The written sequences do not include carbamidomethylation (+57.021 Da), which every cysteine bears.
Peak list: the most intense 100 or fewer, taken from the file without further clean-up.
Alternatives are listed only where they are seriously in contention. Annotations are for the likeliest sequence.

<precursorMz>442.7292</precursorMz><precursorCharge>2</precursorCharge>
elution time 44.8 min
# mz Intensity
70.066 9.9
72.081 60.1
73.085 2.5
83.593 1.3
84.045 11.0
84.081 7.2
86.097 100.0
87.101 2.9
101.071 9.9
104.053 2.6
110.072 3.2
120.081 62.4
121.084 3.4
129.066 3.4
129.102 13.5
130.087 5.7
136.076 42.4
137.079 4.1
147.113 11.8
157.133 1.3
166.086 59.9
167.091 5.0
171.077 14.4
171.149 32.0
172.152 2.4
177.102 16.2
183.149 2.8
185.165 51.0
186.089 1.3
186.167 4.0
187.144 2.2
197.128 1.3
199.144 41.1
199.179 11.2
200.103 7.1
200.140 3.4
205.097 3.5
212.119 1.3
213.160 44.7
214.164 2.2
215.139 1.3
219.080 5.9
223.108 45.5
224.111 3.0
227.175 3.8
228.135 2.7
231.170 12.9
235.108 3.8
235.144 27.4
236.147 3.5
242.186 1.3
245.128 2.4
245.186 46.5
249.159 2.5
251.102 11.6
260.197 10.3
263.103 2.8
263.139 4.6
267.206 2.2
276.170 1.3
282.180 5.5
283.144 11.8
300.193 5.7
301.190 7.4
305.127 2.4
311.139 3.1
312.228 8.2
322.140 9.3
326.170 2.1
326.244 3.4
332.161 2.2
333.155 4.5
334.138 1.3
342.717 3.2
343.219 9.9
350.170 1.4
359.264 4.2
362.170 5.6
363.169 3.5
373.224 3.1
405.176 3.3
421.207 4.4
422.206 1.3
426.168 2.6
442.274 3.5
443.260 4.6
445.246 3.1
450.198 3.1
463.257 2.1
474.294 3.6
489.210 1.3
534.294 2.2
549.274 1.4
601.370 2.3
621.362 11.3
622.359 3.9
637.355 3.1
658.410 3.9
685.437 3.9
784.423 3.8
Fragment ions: 166.086 -> y(1) +F; 223.108 -> y(2) +G; 213.160 -> b(2) +IV; 300.193 -> b(3) +S; 463.257 -> b(4) +Y; 534.294 -> b(5) +A; 205.097 -> y(2)-H2O; 333.155 -> y(3)-H2O; 334.138 -> y(3)-NH3; 405.176 -> y(4)-NH3; 282.180 -> b(3)-H2O; 445.246 -> b(4)-H2O; 185.165 -> a(2); 186.089 -> internal QG; 200.103 -> internal AQ; 235.108 -> internal YA; 251.102 -> internal SY; 322.140 -> internal SYA; 332.161 -> internal VSY-H2O; 350.170 -> internal VSY; 363.169 -> internal YAQ; 421.207 -> internal VSYA; 450.198 -> internal SYAQ; 72.081 -> immonium V; 84.045 -> immonium Q-NH3; 86.097 -> immonium L/I; 101.071 -> immonium Q; 120.081 -> immonium F; 136.076 -> immonium Y; 73.085 -> immonium V iso1; 87.101 -> immonium L/I iso1; 121.084 -> immonium F iso1; 137.079 -> immonium Y iso1; 167.091 -> y(1) iso1; 186.167 -> a(2) iso1; 214.164 -> b(2) iso1; 224.111 -> y(2) iso1
Best match: IVSYAQGF (98%)
Chemical formula: C42H61N9O12
Theoretical neutral mass: 883.4440 Da
Explained intensity: 58%
Cleavages seen: 6 of 7
From protein: 6-phosphogluconate dehydrogenase, decarboxylating (PSYICH_LOCUS13550, A0A9P0D8A9)
Species: Psylliodes chrysocephalus

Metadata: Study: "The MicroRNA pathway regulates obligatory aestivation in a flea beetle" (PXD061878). The sample under study is from Psylliodes chrysocephalus. The study asks whether the microRNA pathway regulates obligatory summer dormancy (aestivation) in the cabbage stem flea beetle. Female adults fed dsRNA against Dicer-1 and Drosha, or control dsRNA against GFP, were sampled before aestivation (5 days) and during aestivation (15 days), with controls also at 30 days. Whole-body proteomes were compared by label-free quantification. Cleaved with trypsin. Instrument: Q Exactive; fragmentation: HCD.